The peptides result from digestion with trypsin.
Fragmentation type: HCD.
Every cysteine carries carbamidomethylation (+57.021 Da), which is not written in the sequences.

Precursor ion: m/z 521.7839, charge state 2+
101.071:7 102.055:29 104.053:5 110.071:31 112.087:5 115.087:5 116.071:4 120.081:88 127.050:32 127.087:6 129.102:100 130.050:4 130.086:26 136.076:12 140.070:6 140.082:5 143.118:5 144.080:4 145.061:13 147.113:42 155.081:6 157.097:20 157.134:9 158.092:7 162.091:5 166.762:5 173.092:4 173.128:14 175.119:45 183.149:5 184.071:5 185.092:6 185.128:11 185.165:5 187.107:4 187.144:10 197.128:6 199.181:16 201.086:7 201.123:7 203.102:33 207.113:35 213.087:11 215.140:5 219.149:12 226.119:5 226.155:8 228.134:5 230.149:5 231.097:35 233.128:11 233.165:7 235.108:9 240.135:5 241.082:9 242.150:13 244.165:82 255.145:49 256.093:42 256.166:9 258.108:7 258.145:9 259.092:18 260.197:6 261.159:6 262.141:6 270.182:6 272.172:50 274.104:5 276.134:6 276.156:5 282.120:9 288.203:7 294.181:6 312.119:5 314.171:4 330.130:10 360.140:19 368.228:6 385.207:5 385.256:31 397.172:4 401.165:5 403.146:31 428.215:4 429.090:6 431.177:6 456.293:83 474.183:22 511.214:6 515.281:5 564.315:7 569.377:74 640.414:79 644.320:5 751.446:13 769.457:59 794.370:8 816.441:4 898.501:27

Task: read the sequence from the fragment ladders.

Precursor neutral mass is 1041.553 Da (m/z 521.7839, charge state 2+).

y ladder, read from the C-terminal end, beginning with water plus a proton (19.018):
y1 175.119: +156.101 = R
y2 272.172: +97.053 = P
y3 385.256: +113.084 = L/I
y4 456.293: +71.037 = A
y5 569.377: +113.084 = L/I
y6 640.414: +71.037 = A
y7 769.457: +129.043 = E
y8 898.501: +129.044 = E
Last y ion to whole peptide (MH+): 144.06 = a gap that could be G + S

Starting from a proton (1.007), the b series reads from the N-terminus:
b 145.061: +144.054 = a gap that could be G + S
b 274.104: +129.043 = E
b 403.146: +129.042 = E
b 474.183: +71.037 = A

Combined: [144.054 Da]EEALALPR. These steps give only the mass of each gap. L = Leu or Ile.

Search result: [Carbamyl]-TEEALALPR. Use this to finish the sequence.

144.054 = [Carbamyl]-T (calculated 144.053)
The peptide's calculated mass is 1041.545 Da.

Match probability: 99%
Marked peaks:
102.055,imm E
112.087,imm R-NH3
145.061,b1+
158.092,y1-NH3+
175.119,y1+
255.145,y2-NH3+
256.093,b2-H2O+
256.166,int ALA
272.172,y2+
274.104,b2+
312.119,int EEA-H2O
314.171,int EAL
330.130,int EEA
368.228,y3-NH3+
385.207,int EALA
385.256,y3+
403.146,b3+
456.293,y4+
474.183,b4+
569.377,y5+
640.414,y6+
751.446,y7-H2O+
769.457,y7+
898.501,y8+